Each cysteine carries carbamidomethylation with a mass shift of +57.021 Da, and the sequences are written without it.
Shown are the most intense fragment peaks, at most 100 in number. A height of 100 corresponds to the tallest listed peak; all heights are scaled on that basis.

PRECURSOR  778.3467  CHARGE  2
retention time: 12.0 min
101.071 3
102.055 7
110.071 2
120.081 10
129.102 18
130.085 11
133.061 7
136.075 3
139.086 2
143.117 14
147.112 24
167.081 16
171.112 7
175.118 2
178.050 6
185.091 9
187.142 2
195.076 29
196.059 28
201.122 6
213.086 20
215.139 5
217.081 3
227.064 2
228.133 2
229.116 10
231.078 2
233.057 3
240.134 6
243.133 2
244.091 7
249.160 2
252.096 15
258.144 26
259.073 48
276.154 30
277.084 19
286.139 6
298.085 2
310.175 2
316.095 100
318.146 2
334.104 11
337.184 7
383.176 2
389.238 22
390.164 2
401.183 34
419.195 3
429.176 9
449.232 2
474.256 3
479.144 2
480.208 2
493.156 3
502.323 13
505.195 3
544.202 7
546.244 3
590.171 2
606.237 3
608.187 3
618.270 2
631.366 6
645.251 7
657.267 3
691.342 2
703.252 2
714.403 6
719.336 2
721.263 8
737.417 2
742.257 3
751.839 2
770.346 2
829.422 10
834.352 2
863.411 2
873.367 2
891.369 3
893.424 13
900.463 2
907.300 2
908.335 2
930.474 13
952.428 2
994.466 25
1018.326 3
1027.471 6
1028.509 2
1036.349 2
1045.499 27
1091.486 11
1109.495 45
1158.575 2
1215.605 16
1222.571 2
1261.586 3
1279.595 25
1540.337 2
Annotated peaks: y1 +K 147.11 | y2 +E 276.15 | y3 +I 389.24 | y4 +L 502.32 | y5 +E 631.37 | y7 +DM[+15.9949] 893.42 | y8 +T 994.47 | y9 +D 1109.50 | y10 +L 1222.57 | y11 +G 1279.60 | b2 +EM[+15.9949] 277.08 | b3 +G 334.10 | y1-H2O 129.10 | y1-NH3 130.09 | y2-H2O 258.14 | y6-CH4SO 714.40 | y7-CH4SO 829.42 | y8-CH4SO 930.47 | y9-CH4SO 1045.50 | y9-H2O 1091.49 | y9-H2O 2+ 546.24 | y10-CH4SO 1158.58 | y11-CH4SO 1215.61 | y11-H2O 1261.59 | b2-CH4SO 213.09 | b2-H2O 259.07 | b3-H2O 316.10 | b4-H2O 429.18 | b5-H2O 544.20 | b6-H2O 645.25 | b9-H2O 1036.35 | a1 102.06 | GL-CO internal 143.12 | GL internal 171.11 | LD-CO internal 201.12 | EL-CO internal 215.14 | DT internal 217.08 | LD internal 229.12 | EL internal 243.13 | GLD internal 286.14 | M[+15.9949]GL internal 318.15 | M[+15.9949]EL internal 390.16 | DTDM[+15.9949] internal 479.14 | TDM[+15.9949]E internal 493.16 | DM[+15.9949]EL internal 505.20
Sequence: EM[+15.9949]GLDTDM[+15.9949]ELIEK
Confidence in the match: 0.99
PTMs: oxidation on M2 and oxidation on M8
Calculated mass: 1554.6793 Da
Error: -0.3 ppm
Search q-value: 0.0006
Taxon: Dictyostelium discoideum
Precursor neutral mass: 1554.679 Da

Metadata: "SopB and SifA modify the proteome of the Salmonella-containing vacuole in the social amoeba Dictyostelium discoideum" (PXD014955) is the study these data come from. Species listed for the study: Dictyostelium discoideum and Salmonella enterica subsp. enterica serovar Typhimurium str. 14028S. Digest: trypsin. The fragmentation method was HCD, and the measurements were made on Q Exactive.